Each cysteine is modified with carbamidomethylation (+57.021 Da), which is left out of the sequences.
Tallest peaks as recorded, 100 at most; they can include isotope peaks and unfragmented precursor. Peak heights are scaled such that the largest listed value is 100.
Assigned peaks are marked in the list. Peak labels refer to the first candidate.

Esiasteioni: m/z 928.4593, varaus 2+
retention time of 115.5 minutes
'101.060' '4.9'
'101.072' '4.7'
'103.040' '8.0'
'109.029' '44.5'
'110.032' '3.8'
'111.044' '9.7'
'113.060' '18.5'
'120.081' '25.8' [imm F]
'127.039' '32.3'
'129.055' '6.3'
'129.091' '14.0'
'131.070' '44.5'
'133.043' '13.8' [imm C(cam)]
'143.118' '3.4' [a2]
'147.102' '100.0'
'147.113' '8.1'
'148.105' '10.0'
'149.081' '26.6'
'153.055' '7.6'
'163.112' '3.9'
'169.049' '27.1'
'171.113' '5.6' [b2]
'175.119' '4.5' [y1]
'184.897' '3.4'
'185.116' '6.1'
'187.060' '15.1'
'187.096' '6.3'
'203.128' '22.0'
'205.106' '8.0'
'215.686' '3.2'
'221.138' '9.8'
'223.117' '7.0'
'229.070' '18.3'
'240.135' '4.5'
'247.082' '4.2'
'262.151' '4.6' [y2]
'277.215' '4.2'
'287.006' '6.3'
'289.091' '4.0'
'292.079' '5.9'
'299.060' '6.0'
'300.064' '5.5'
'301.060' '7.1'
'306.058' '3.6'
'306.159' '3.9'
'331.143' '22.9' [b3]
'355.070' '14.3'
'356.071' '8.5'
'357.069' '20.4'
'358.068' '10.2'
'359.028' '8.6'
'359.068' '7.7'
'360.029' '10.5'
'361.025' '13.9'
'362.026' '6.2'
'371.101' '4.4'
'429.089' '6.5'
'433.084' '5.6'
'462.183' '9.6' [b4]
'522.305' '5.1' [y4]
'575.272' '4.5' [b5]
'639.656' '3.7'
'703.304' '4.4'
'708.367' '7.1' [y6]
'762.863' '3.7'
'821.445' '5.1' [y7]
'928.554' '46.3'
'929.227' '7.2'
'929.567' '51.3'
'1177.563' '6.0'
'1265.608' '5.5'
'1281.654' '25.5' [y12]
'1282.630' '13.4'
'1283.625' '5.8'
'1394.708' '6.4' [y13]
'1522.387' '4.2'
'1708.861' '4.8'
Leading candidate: AVCMISNSTAIGEIFSR (very high, 99%)
Calculated mass: 1854.8968 Da; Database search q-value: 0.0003; Measured neutral mass: 1854.904 Da; Order not shown by the fragments: A1-V2, S6-A10, G12-E13, I14-F15

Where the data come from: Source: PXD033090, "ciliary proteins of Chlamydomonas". Origin (species): Chlamydomonas reinhardtii. Conditions of this sample: strain: 21gr (CC-1690, mt+); genotype: wild type; material: cilia. Enzyme used for proteolysis: trypsin. Peptides were fragmented with HCD and the spectra were recorded on Q Exactive HF.